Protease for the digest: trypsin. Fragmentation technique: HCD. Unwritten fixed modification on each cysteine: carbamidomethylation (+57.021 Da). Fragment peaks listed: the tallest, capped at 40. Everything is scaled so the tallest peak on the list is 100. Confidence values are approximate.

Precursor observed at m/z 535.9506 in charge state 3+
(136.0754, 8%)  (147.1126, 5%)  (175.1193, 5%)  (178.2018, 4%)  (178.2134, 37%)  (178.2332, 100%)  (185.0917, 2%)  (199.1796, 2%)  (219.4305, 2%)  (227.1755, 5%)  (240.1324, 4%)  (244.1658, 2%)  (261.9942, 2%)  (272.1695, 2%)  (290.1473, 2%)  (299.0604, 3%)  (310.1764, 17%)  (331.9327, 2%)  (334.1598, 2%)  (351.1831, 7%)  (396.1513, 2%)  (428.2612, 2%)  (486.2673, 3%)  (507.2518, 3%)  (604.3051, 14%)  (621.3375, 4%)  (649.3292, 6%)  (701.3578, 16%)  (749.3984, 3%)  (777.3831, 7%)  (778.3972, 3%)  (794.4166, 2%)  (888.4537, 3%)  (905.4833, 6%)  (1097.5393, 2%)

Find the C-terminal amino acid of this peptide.
R, that is, arginine.

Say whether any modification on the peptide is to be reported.
None.

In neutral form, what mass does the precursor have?
From (m/z − 1.00728) × 3 we get 1604.830 Da.

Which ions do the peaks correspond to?
136.0754 -> Y immonium | 175.1193 -> y1 | 351.1831 -> y7²⁺ | 486.2673 -> b4 | 507.2518 -> y5 | 604.3051 -> y6 | 621.3375 -> a5 | 649.3292 -> b5 | 701.3578 -> y7 | 749.3984 -> a6 | 777.3831 -> b6 | 888.4537 -> b7-NH3 | 905.4833 -> b7

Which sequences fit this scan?
RDLTYQKPPSSSAR
Probability correct: 0.99

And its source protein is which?
Exocyst complex component SEC5A (SEC5A, Q8S3U9), residues 24 to 37 (not unique: other genes encoding it, 4).

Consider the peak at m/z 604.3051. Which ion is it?
m/z 604.3051, ion y6, the last 6 residues (PSSSAR), charge 1+.

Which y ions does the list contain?
y1, y5, y6 and y7.